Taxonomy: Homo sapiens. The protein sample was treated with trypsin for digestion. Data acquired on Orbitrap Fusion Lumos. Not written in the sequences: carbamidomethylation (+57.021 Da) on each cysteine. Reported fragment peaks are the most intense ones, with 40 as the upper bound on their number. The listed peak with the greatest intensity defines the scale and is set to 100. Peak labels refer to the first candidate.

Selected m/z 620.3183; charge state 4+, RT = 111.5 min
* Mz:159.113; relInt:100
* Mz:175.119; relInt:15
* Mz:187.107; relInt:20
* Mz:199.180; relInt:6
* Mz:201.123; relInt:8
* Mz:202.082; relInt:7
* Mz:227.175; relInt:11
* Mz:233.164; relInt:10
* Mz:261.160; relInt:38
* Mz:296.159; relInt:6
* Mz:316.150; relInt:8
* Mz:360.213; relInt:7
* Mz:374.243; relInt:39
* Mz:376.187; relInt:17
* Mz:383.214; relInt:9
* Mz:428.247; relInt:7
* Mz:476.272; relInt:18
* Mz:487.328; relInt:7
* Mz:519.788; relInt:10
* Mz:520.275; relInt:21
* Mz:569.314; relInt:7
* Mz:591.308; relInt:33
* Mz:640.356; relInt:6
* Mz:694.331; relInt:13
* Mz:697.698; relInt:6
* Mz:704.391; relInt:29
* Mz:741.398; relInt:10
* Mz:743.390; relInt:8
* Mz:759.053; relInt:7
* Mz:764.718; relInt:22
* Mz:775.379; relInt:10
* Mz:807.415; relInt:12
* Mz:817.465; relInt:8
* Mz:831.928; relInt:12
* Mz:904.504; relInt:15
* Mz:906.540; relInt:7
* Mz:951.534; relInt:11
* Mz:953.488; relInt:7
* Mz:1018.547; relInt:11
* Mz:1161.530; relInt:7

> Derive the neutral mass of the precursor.
The calculation (m/z − 1.00728) × 4 returns 2477.244 Da.

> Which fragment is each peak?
{"y1 +R": 175.119, "y3 +AH": 383.214, "y4 +H": 520.275, "y5 +A": 591.308, "y5^2": 296.159, "y6 +I": 704.391, "y7 +L": 817.465, "y8 +S": 904.504, "y9 +N": 1018.547, "y14^2": 775.379, "y15^2 +L": 831.928, "y17^2 +DK": 953.488, "y21^3": 764.718, "b2 +SV": 187.107, "a2": 159.113, "int(LI-28)": 199.180, "int(LS)": 201.123, "int(NS)": 202.082, "int(LI)": 227.175, "int(SDL)": 316.150, "int(LADK)": 428.247}

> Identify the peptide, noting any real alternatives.
SVSDLADKLSTDDLNSLIAHAHR, near certain, 99%

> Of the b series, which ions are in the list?
b2.

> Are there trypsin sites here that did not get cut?
Total missed: 1 (after K8).

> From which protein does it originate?
MICOS complex subunit MIC60 (IMMT, Q16891), residues 388 to 410.